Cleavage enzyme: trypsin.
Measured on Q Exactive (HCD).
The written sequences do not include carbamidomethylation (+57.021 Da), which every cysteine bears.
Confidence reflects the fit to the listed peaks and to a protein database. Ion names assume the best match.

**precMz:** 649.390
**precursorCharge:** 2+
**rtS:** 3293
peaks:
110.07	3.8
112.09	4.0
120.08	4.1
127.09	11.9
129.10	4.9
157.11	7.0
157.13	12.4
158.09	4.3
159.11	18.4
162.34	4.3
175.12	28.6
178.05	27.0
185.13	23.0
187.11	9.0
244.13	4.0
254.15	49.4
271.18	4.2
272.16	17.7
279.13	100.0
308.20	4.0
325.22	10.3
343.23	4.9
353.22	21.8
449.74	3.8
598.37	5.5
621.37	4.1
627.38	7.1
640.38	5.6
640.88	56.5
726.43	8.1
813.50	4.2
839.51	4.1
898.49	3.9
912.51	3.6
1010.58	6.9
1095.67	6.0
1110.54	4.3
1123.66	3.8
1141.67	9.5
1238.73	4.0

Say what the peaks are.
mz,ion
175.12,y1
813.50,y7
1141.67,y11
598.37,b6
726.43,b7
839.51,b8
1010.58,b10
1123.66,b11
157.11,y1-H2O
158.09,y1-NH3
271.18,y2-NH3
1095.67,a11
640.38,precursor-H2O 2+
640.88,precursor-NH3 2+
254.15,ATV-H2O internal
272.16,ATV internal
112.09,immonium R-NH3

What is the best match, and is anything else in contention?
* RGATVIQLGNLR	99%